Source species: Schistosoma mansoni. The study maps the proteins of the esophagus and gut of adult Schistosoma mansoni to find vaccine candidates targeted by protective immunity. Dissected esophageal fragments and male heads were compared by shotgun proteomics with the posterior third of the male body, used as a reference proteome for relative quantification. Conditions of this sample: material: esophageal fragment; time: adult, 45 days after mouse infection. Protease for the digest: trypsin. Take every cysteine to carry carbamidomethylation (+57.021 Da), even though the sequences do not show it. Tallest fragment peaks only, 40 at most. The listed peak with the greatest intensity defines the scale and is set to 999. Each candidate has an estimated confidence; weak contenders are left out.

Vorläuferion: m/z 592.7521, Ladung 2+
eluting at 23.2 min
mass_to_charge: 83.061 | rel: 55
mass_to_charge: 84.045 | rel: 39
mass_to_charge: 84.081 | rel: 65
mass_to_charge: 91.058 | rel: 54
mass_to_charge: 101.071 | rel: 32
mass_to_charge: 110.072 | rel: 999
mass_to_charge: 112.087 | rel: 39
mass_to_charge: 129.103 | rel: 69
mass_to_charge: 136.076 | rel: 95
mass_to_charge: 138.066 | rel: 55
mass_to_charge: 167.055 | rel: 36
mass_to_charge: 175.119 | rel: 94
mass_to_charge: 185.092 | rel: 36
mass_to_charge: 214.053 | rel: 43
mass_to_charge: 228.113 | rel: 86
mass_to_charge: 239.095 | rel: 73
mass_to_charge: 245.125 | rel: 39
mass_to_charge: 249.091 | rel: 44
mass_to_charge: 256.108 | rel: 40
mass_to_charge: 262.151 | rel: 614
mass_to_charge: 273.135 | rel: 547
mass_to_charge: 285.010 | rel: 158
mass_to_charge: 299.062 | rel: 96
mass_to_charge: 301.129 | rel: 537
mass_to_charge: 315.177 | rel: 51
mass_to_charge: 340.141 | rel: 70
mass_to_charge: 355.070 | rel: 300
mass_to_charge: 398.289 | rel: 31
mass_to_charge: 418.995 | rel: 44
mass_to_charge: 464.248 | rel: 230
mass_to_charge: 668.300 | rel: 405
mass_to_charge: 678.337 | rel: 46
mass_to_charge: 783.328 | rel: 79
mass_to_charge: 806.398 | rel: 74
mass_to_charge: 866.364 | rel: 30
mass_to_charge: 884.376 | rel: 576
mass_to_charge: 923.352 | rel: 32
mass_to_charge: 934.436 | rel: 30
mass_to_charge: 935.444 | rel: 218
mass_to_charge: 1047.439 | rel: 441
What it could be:
1. HYTDGSFDSR | very high
PTMs: none; Formula: C50H69N15O19; Calculated monoisotopic mass: 1183.4894 Da; Backbone bonds with an ion: 6 of 9; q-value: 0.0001; From protein: Titin (A0A5K4F423); Taxon: Schistosoma mansoni; Residues the ladder does not order: G5-D8
Annotation:
  110.072 immonium H
  112.087 immonium R-NH3
  136.076 immonium Y
  175.119 y1
  245.125 y2-NH3
  262.151 y2
  273.135 a2
  301.129 b2
  668.300 y6
  783.328 y7
  866.364 y8-H2O
  884.376 y8
  923.352 b8
  1047.439 y9